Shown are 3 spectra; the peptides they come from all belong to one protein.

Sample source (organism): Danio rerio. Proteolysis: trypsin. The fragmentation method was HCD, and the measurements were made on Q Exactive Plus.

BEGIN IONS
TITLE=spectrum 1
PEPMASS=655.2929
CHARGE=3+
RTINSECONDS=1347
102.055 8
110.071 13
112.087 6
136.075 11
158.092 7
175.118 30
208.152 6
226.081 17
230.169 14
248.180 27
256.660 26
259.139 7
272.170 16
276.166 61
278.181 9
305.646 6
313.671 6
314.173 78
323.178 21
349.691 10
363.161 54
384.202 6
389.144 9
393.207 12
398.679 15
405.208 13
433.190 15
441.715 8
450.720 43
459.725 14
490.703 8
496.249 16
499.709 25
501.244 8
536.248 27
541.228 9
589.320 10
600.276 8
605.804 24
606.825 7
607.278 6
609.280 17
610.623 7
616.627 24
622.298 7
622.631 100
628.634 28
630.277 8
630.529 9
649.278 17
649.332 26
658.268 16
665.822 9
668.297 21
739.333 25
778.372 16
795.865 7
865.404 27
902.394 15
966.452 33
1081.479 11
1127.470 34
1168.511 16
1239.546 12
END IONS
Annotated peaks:
175.118 y1
276.166 y2
405.208 y3
536.248 y4
649.332 y5
778.372 y6
865.404 y7
966.452 y8
1081.479 y9
1168.511 y10
1239.546 y11
305.646 b3++
363.161 b4++
398.679 b5++
499.709 b7++
658.268 b10++
158.092 y1-NH3
259.139 y2-NH3
256.660 b3-H3PO4++
314.173 b4-H3PO4++
349.691 b5-H3PO4++
393.207 b6-H3PO4++
433.190 b6-H2O++
450.720 b7-H3PO4++
490.703 b7-H2O++
501.244 b8-H3PO4++
541.228 b8-H2O++
609.280 b10-H3PO4++
665.822 b11-H3PO4++
795.865 b13-H3PO4++
622.631 parent-H3PO4+++
102.055 E immonium
112.087 R-NH3 immonium
230.169 intact tag
Candidate sequences: {"(tmt)-RGS(ph)DASDTSELMETR": "almost certain, 99%"}

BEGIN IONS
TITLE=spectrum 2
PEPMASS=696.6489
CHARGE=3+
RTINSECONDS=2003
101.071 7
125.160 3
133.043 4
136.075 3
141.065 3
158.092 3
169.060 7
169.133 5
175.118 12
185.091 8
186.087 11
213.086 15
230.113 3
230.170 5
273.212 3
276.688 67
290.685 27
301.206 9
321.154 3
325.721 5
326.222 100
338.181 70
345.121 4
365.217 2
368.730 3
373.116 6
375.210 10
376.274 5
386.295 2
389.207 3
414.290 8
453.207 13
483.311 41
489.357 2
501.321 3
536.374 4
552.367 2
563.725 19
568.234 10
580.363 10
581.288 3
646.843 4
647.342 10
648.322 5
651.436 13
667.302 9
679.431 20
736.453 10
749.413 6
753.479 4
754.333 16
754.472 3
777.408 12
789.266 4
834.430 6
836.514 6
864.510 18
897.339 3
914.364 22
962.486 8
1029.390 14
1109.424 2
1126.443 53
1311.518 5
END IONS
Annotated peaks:
175.118 y1
338.181 y2
453.207 y3
568.234 y4
667.302 y5
754.333 y6
914.364 y7
1029.390 y8
1126.443 y9
563.725 y9++
1311.518 y11
301.206 b1
414.290 b2
581.288 b3
777.408 b5
834.430 b6
962.486 b7
158.092 y1-NH3
321.154 y2-NH3
897.339 y7-NH3
1109.424 y9-NH3
483.311 b3-H3PO4
580.363 b4-H3PO4
679.431 b5-H3PO4
736.453 b6-H3PO4
864.510 b7-H3PO4
273.212 a1
386.295 a2
749.413 a5
185.091 internal-PD-CO
186.087 internal-GQ
213.086 internal-PD
373.116 internal-PDC(cam)
101.071 Q immonium
133.043 C(cam) immonium
136.075 Y immonium
230.170 intact tag
Candidate sequences: {"(tmt)-ALS(ph)PVGQPDC(cam)SVDDYR": "almost certain, 99%"}

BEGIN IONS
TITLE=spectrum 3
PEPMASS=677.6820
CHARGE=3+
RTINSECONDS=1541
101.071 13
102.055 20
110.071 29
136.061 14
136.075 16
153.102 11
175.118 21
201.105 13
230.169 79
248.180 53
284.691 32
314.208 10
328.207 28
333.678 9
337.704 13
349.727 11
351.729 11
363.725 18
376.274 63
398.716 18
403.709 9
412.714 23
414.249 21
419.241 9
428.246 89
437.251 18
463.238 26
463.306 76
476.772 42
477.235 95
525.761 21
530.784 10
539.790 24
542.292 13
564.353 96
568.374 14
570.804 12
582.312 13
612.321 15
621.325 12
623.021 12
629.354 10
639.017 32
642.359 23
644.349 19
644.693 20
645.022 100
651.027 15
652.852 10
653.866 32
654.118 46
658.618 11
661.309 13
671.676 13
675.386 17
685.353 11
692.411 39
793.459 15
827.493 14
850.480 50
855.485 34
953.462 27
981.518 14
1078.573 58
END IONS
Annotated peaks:
376.274 y1
463.306 y2
564.353 y3
692.411 y4
793.459 y5
850.480 y6
981.518 y7
1078.573 y8
539.790 y8++
333.678 b3++
412.714 b5++
953.462 b6
477.235 b6++
525.761 b7++
675.386 y4-NH3
337.704 y4-H2O++
530.784 y8-H2O++
568.374 b3-H3PO4
284.691 b3-H3PO4++
328.207 b4-H3PO4++
363.725 b5-H3PO4++
403.709 b5-H2O++
855.485 b6-H3PO4
428.246 b6-H3PO4++
476.772 b7-H3PO4++
542.292 b8-H3PO4++
570.804 b9-H3PO4++
621.325 b10-H3PO4++
661.309 b10-H2O++
685.353 b11-H3PO4++
645.022 parent-H3PO4+++
671.676 parent-H2O+++
101.071 Q immonium
102.055 E immonium
230.169 intact tag
Candidate sequences: {"(tmt)-RLS(ph)SAEPMGTQTSK(tmt)": "almost certain, 98%"}

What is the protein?
Microtubule-actin cross-linking factor 1 isoform X1 (macf1a, A0AB32T8N6).